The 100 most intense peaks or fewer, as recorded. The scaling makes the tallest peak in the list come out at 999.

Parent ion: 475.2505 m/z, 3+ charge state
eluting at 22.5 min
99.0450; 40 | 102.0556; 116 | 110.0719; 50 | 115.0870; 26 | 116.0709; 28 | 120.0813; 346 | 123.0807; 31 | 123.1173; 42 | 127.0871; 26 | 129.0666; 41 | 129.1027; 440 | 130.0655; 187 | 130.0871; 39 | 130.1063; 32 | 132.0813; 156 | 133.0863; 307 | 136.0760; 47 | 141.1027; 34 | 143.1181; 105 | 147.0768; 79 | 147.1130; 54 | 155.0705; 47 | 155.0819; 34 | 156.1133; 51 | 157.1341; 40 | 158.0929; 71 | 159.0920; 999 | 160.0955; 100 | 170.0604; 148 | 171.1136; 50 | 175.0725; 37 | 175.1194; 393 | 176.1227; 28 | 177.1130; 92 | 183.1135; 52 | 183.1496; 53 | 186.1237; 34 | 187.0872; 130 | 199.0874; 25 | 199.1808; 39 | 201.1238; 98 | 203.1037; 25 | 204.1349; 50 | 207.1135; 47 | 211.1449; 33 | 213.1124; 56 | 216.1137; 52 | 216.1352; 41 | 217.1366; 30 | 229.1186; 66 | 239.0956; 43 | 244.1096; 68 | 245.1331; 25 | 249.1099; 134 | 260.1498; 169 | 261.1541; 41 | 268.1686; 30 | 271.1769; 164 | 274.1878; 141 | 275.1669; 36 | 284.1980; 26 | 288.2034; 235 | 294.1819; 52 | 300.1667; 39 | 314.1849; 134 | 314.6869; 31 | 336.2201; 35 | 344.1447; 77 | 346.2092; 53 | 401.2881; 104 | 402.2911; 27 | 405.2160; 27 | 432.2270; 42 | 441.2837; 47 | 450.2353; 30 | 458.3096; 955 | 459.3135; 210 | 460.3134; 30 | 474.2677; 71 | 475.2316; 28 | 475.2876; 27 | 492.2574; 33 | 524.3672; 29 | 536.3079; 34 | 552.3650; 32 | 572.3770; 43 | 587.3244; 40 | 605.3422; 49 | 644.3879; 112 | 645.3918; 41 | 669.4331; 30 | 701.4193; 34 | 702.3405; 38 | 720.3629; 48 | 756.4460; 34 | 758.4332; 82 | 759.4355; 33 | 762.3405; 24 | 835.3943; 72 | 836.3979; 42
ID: SSKFSEGGWGIIR, 99%
Mods: none
Elemental formula: C64H98N18O19
Theoretical neutral mass: 1422.7256 Da
Error: +2.9 ppm
Bonds covered: 8 of 12
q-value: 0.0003
Source protein: Plastocyanin-like domain-containing protein (NITMOv2_3660, A0A0K2GHG0)
Protein's organism: Nitrospira moscoviensis
Neutral mass: 1422.730 Da
Order not fixed by the main ion series: K3-F4, S5-E6
Peak annotations: 102.0556 -> imm(E), 120.0813 -> imm(F), 143.1181 -> internal GI-CO, 147.0768 -> a2, 158.0929 -> y1-NH3, 159.0920 -> imm(W), 160.0955 -> imm(W) M+1, 171.1136 -> internal GI, 175.0725 -> b2, 175.1194 -> y1, 176.1227 -> y1 M+1, 216.1137 -> internal GW-CO, 216.1352 -> internal SK, 244.1096 -> internal GW, 271.1769 -> y2-NH3, 284.1980 -> internal GII, 288.2034 -> y2, 314.1849 -> y5-NH3²⁺, 314.6869 -> y5-NH3²⁺ M+1, 401.2881 -> y3, 402.2911 -> y3 M+1, 432.2270 -> b4-H2O, 441.2837 -> y4-NH3, 450.2353 -> b4, 458.3096 -> y4, 459.3135 -> y4 M+1, 460.3134 -> y4 M+2, 644.3879 -> y5, 645.3918 -> y5 M+1, 758.4332 -> y7, 759.4355 -> y7 M+1, 762.3405 -> b8-H2O

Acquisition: Source organism: Nitrospira moscoviensis. Experimental condition: strain: M-1; genome: NZ_CP011801.1; material: cells; medium: NOB mineral salts medium with nitrite; setting: membrane bioreactor, steady state; extract: membrane protein fraction (DDM solubilised). Protease for the digest: trypsin. MS used: Q Exactive.